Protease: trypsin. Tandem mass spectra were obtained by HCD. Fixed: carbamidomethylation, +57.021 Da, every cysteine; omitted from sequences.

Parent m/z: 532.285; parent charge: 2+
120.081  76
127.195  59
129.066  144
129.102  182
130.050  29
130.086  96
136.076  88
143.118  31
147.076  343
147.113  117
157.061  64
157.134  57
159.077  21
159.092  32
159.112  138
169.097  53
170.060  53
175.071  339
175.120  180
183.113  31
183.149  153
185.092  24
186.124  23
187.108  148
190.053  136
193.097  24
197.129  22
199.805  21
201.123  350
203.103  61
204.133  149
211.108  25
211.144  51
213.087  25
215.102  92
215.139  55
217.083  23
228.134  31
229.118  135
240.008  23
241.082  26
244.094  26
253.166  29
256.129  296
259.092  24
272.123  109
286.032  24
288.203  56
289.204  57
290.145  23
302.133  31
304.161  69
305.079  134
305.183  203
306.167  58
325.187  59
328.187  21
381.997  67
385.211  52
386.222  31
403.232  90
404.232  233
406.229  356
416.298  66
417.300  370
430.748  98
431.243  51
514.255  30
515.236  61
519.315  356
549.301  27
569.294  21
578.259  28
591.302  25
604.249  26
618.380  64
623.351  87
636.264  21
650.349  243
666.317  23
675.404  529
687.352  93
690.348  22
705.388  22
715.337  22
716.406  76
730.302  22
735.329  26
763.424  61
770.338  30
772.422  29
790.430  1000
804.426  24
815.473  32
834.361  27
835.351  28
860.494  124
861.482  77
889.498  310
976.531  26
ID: SSVDGVITTGK - 99%
Mods: none
Matched intensity: 51%
Bond coverage: 10 of 10
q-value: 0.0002
Observed mass: 1062.555 Da
Marked peaks: 790.430 -> y8, 675.404 -> y7, 406.229 -> y4, 519.315 -> y5, 147.076 -> a2, 175.071 -> b2, 889.498 -> y9, 256.129 -> b3-H2O, 305.183 -> y3, 129.102 -> y1-H2O, 204.133 -> y2, 187.108 -> y2-NH3, 147.113 -> y1, 272.123 -> int VDG, 130.086 -> y1-NH3, 215.102 -> int VD, 157.061 -> b2-H2O, 618.380 -> y6, 203.103 -> int TT, 215.139 -> int IT, 385.211 -> int DGVI, 302.133 -> int SVD, 772.422 -> y8-H2O, 976.531 -> y10, 185.092 -> int TT-H2O, 186.124 -> y2-H2O, 197.129 -> int IT-H2O, 159.077 -> int TG